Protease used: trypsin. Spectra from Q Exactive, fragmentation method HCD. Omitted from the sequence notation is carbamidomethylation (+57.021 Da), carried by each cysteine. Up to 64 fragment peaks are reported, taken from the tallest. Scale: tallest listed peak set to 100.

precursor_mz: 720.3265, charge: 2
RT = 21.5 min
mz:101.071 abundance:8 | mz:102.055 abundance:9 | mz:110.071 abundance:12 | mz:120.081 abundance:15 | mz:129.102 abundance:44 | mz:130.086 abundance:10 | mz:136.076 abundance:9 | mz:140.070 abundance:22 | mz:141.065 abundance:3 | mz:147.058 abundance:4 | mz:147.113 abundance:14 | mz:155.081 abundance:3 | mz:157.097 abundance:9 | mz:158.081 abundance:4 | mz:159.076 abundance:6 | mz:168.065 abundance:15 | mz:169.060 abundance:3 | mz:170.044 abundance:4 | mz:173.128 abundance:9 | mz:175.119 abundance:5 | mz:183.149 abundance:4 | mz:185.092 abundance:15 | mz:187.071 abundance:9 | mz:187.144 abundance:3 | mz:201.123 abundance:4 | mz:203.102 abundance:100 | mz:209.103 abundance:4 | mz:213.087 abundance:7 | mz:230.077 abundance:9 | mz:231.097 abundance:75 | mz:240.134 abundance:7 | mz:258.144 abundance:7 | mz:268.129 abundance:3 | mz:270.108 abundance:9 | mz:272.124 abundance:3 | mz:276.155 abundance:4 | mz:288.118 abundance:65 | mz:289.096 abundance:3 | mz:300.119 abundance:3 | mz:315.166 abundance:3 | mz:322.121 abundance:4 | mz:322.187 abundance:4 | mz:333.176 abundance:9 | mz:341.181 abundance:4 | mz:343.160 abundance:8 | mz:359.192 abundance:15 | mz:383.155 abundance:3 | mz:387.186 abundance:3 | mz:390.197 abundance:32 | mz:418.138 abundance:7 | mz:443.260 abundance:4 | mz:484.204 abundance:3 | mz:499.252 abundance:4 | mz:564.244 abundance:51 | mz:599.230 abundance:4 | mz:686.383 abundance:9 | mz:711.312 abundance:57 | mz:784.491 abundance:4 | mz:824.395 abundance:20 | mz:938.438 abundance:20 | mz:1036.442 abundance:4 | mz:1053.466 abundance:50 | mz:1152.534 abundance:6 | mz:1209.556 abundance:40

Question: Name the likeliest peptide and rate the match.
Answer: TEGVENLFCGGEK (prob. 99%)

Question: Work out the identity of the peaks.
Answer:
102.055  immonium E
120.081  immonium F
129.102  y1-H2O
130.086  y1-NH3
147.113  y1
157.097  internal GV
159.076  internal EG-CO
169.060  internal EG-H2O
187.071  internal EG
203.102  a2
213.087  b2-H2O
231.097  b2
258.144  y2-H2O
270.108  b3-H2O
276.155  y2
288.118  b3
315.166  y3-H2O
333.176  y3
343.160  internal VEN
359.192  a4
387.186  b4
390.197  y4
1036.442  y9-NH3
1053.466  y9
1152.534  y10
1209.556  y11

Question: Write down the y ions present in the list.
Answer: y1, y2, y3, y4, y9, y10 and y11.

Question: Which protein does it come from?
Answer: FAD-dependent pyridine nucleotide-disulfide oxidoreductase (TEPIRE1_1469, F4LUX7, Tepidanaerobacter acetatoxydans), residues 313 to 325.